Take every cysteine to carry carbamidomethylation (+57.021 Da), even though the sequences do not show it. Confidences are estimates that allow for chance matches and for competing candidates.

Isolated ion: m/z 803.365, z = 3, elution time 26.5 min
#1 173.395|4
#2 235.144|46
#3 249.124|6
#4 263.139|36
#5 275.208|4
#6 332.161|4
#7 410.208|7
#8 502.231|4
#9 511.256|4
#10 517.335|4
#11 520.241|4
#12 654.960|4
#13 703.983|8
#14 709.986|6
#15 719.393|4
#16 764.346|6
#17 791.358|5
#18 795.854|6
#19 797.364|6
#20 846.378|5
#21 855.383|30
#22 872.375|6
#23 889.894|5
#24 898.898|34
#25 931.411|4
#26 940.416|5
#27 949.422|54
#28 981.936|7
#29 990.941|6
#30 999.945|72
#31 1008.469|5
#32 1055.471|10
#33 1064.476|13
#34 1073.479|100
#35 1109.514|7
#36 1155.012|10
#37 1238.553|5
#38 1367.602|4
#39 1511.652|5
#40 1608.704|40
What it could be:
* VYFTTSTPGSEETCESDIEKK, near certain, 99%
Modifications: only the fixed ones; Chemical formula: C102H158N24O41S; Intensity explained: 88%; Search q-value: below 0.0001; From protein: WD40-like Beta Propeller Repeat protein (FEAC_03170, A0A0D8FXK3); Residues: 91-111; Measured neutral mass: 2407.073 Da; Cleavage: one end was not made by the enzyme; Residues the ladder does not order: G9-S10, C14-E15, S16-D17, I18-E19
Fragment ions:
#1 173.395|4 ?
#2 235.144|46 a2
#3 249.124|6 internal FT
#4 263.139|36 b2
#5 275.208|4 y2
#6 332.161|4 ?
#7 410.208|7 b3
#8 502.231|4 ?
#9 511.256|4 b4
#10 517.335|4 y4
#11 520.241|4 ?
#12 654.960|4 ?
#13 703.983|8 ?
#14 709.986|6 ?
#15 719.393|4 y6
#16 764.346|6 ?
#17 791.358|5 ?
#18 795.854|6 y14-H2O++
#19 797.364|6 prec-H2O+++
#20 846.378|5 y15-H2O++
#21 855.383|30 y15++
#22 872.375|6 ?
#23 889.894|5 y16-H2O++
#24 898.898|34 y16++
#25 931.411|4 ?
#26 940.416|5 y17-H2O++
#27 949.422|54 y17++
#28 981.936|7 ?
#29 990.941|6 y18-H2O++
#30 999.945|72 y18++
#31 1008.469|5 y8
#32 1055.471|10 ?
#33 1064.476|13 y19-H2O++
#34 1073.479|100 y19++
#35 1109.514|7 y9
#36 1155.012|10 y20++
#37 1238.553|5 y10
#38 1367.602|4 y11
#39 1511.652|5 y13
#40 1608.704|40 y14

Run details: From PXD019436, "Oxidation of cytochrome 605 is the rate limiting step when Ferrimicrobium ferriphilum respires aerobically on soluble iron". Sampled organism(s): Ferrimicrobium acidiphilum DSM 19497. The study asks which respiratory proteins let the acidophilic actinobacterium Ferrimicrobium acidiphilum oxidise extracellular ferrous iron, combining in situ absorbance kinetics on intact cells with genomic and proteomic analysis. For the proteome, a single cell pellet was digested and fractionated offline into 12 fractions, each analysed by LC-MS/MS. Recorded for this sample: run type: fraction series; strain: DSM 19497; material: cells; fraction: basic reverse phase fraction 06. Digestion enzyme: trypsin. Acquisition: HCD on Orbitrap Fusion.